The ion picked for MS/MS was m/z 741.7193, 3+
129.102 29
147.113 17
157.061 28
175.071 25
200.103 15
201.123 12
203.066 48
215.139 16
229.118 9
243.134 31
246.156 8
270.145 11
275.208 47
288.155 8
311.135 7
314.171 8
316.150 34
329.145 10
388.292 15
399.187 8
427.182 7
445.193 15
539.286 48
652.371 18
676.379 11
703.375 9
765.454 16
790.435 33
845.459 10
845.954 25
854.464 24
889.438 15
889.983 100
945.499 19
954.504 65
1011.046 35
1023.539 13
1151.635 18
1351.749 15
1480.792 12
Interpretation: SDLEAQVESLKEELLC(triox)LKK
Confidence: 90%
Elemental formula: C94H163N23O36S
Calculated monoisotopic mass: 2222.1352 Da
Error: +0.4 ppm
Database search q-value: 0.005
Protein match: Keratin, type I cuticular Ha5 (KRT35, Q92764)
Location: 215-233
Observed mass: 2222.136 Da
Matched peaks: 129.102 -> y(1)-H2O+; 147.113 -> y(1)+; 175.071 -> a(2)+; 200.103 -> internal AQ; 201.123 -> internal SL; 203.066 -> b(2)+; 215.139 -> internal LE-CO; 229.118 -> internal DL; 243.134 -> internal LE; 270.145 -> y(4)++; 275.208 -> y(2)+; 288.155 -> a(3)+; 311.135 -> internal EAQ-H2O; 314.171 -> internal LEA; 316.150 -> b(3)+; 329.145 -> internal EAQ; 388.292 -> y(3)+; 427.182 -> b(4)-H2O+; 445.193 -> b(4)+; 539.286 -> y(4)+; 652.371 -> y(5)+; 676.379 -> y(11)++; 765.454 -> y(6)+; 790.435 -> y(13)++; 845.459 -> y(14)-H2O++; 845.954 -> y(14)-NH3++; 854.464 -> y(14)++; 889.983 -> y(15)++; 945.499 -> y(16)-H2O++; 954.504 -> y(16)++; 1011.046 -> y(17)++; 1023.539 -> y(8)+; 1151.635 -> y(9)+; 1351.749 -> y(11)+; 1480.792 -> y(12)+

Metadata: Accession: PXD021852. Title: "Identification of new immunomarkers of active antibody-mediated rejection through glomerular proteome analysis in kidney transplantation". Sample species: Homo sapiens. The sample: material: laser-microdissected glomeruli from FFPE kidney allograft biopsy. For digestion, trypsin was used. Tandem mass spectra were obtained on Orbitrap Fusion Lumos.